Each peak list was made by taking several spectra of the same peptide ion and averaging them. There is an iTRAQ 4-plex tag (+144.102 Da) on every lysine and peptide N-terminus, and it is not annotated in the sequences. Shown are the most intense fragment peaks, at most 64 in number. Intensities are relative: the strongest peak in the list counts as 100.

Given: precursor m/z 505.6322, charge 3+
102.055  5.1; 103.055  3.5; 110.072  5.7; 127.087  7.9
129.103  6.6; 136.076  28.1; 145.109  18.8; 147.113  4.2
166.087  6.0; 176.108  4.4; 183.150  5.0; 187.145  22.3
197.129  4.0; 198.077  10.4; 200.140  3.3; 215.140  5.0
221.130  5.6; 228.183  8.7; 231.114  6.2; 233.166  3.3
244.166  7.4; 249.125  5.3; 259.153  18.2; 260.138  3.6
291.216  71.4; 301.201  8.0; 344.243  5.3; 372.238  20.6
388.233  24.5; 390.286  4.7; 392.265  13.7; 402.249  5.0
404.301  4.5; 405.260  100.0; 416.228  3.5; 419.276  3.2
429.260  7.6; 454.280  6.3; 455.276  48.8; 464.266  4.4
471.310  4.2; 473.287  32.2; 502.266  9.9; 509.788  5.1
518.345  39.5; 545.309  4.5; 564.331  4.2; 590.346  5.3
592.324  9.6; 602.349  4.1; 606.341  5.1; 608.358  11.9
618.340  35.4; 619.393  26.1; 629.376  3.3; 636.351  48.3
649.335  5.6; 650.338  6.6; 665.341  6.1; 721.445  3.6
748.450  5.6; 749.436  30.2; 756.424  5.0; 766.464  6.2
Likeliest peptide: NITYLFTINK - 0.99
Formula: C66[13C]6H115N15[15N]2O18 | Calculated mass: 1513.8748 Da
Annotation: 291.22 y1 +K; 405.26 y2 +N; 518.35 y3 +I; 619.39 y4 +T; 766.46 y5 +F; 259.15 b1 +N; 372.24 b2 +I; 473.29 b3 +T; 636.35 b4 +Y; 749.44 b5 +L; 388.23 y2-NH3; 748.45 y5-H2O; 455.28 b3-H2O; 618.34 b4-H2O; 344.24 a2; 608.36 a4; 721.45 a5; 187.15 internal IT-CO; 197.13 internal IT-H2O; 215.14 internal IT; 221.13 internal FT-CO; 231.11 internal FT-H2O; 249.13 internal FT; 136.08 Imm-Y; 145.11 tag ion

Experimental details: Material from Plasmodium falciparum was analysed. MS/MS fragmentation: HCD.